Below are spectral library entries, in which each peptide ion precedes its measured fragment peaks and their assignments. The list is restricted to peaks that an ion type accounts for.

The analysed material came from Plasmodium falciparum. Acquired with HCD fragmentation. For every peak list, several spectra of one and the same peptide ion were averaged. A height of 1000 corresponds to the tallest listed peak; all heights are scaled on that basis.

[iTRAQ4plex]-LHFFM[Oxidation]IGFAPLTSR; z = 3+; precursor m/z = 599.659
mz[573.336]=1000 (y(5))
mz[848.462]=484 (y(8))
mz[418.716]=402 (b(5)++)
mz[644.373]=358 (y(6))
mz[542.321]=351 (b(3))
mz[395.253]=260 (b(2))
mz[791.441]=259 (y(7))
mz[345.199]=244 (b(4)++)
mz[689.389]=227 (b(4))
mz[476.283]=172 (y(4))
mz[836.425]=165 (b(5))
mz[363.199]=143 (y(3))
mz[961.546]=120 (y(9))
mz[556.309]=102 (y(5)-NH3)
mz[514.328]=95 (a(3))
mz[503.768]=94 (b(7)++)
mz[145.108]=94 (intact tag)
mz[175.119]=86 (y(1))
mz[271.664]=83 (b(3)++)
mz[661.394]=73 (a(4))
mz[1006.529]=66 (b(7))
mz[772.429]=63 (b(5)-CH4SO)
Reliability: firm

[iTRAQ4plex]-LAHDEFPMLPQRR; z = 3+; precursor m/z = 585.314
mz[110.071]=1000 (immonium H)
mz[175.119]=951 (y(1))
mz[145.108]=727 (intact tag)
mz[587.315]=556 (y(9)++)
mz[539.305]=550 (y(4)-NH3)
mz[355.684]=482 (b(5)++)
mz[748.875]=482 (y(12)++)
mz[522.793]=476 (y(8)++)
mz[581.317]=465 (b(4))
mz[229.098]=451 (internal-PM)
mz[291.162]=434 (b(4)++)
mz[449.258]=387 (y(7)++)
mz[556.332]=379 (y(4))
mz[880.484]=327 (y(7)-NH3)
mz[710.360]=321 (b(5))
mz[253.094]=293 (internal-HD)
mz[713.357]=261 (y(11)++)
mz[258.193]=259 (b(1))
mz[230.198]=254 (a(1))
mz[429.219]=237 (b(6)++)
mz[644.828]=230 (y(10)++)
mz[209.104]=222 (internal-AH)
mz[857.429]=201 (b(6))
mz[201.106]=181 (internal-PM-CO)
mz[897.512]=178 (y(7))
mz[278.670]=172 (y(4)++)
mz[233.649]=163 (b(3)++)
mz[438.293]=159 (a(3))
Reliability: firm

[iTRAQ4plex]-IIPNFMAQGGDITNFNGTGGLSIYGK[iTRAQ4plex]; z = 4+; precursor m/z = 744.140
mz[511.301]=1000 (y(3))
mz[729.443]=814 (b(5))
mz[348.237]=670 (y(2))
mz[371.278]=559 (b(2))
mz[582.375]=476 (b(4))
mz[291.216]=442 (y(1))
mz[711.417]=432 (y(5))
mz[136.076]=300 (immonium Y)
mz[624.386]=210 (y(4))
mz[860.485]=195 (b(6))
mz[258.194]=165 (b(1))
mz[701.449]=151 (a(5))
mz[938.544]=151 (y(8))
mz[145.108]=150 (intact tag)
mz[931.522]=145 (b(7))
mz[359.172]=132 (internal-PNF)
mz[201.124]=125 (internal-LS)
mz[173.129]=120 (internal-LS-CO)
mz[212.103]=120 (internal-PN)
mz[216.098]=118 (internal-TN)
mz[200.103]=98 (internal-AQ)
mz[1193.635]=93 (y(11)-NH3)
mz[215.139]=82 (internal-IT)
mz[881.524]=78 (y(7))
mz[1096.615]=75 (y(10))
mz[230.077]=70 (internal-GGD)
mz[315.167]=68 (internal-GGLS)
mz[228.134]=65 (internal-GGL)
mz[358.137]=65 (internal-QGGD)
Reliability: firm

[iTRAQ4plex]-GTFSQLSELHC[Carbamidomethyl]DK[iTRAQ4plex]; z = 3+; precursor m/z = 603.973
mz[291.216]=1000 (y(1))
mz[566.274]=762 (y(3))
mz[110.071]=619 (immonium H)
mz[352.170]=435 (y(4)++)
mz[665.340]=424 (b(5))
mz[703.334]=347 (y(4))
mz[145.109]=285 (intact tag)
mz[406.244]=239 (y(2))
mz[450.249]=219 (b(3))
mz[519.270]=193 (b(4)-H2O)
mz[647.330]=185 (b(5)-H2O)
mz[778.425]=181 (b(6))
mz[537.281]=152 (b(4))
mz[847.447]=118 (b(7)-H2O)
mz[994.500]=114 (b(8))
mz[102.055]=110 (immonium E)
mz[303.180]=103 (b(2))
mz[422.254]=102 (a(3))
mz[976.490]=99 (b(8)-H2O)
mz[251.151]=94 (internal-LH)
mz[816.418]=91 (y(5))
mz[1032.494]=89 (y(7))
mz[408.713]=82 (y(5)++)
mz[865.458]=74 (b(7))
mz[101.071]=73 (immonium Q)
mz[202.130]=69 (b(1))
mz[216.099]=69 (internal-SQ)
mz[217.083]=65 (internal-SE)
mz[637.346]=63 (a(5))
mz[597.973]=62 (parent-H2O+++)
Reliability: firm

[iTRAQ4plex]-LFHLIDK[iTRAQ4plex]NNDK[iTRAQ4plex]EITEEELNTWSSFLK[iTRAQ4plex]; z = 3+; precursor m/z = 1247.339
mz[291.216]=1000 (y(1))
mz[404.300]=667 (y(2))
mz[542.322]=644 (b(3))
mz[725.433]=519 (y(5))
mz[655.406]=453 (b(4))
mz[514.328]=442 (a(3))
mz[638.401]=442 (y(4))
mz[883.518]=440 (b(6))
mz[950.538]=408 (b(12)++)
mz[551.368]=406 (y(3))
mz[1122.108]=216 (y(16)++ iso1)
mz[145.110]=214 (intact tag)
mz[911.511]=214 (y(6))
mz[627.410]=182 (a(4))
mz[1007.080]=172 (b(13)++)
mz[768.491]=172 (b(5))
mz[1241.338]=169 (parent-H2O+++)
mz[1012.561]=163 (y(7))
mz[405.263]=145 (b(2))
mz[1251.171]=144 (b(17)++)
mz[1121.601]=143 (y(16)++)
mz[1126.599]=122 (y(8))
mz[616.318]=109 (internal-DK[iTRAQ4plex]NN)
mz[886.017]=104 (b(11)++)
mz[749.914]=98 (b(10)++)
mz[258.194]=96 (b(1))
mz[1429.252]=94 (y(20)++)
mz[1186.647]=93 (b(16)++)
mz[110.071]=92 (immonium H)
mz[230.201]=86 (a(1))
mz[479.262]=83 (internal-HLID)
Reliability: firm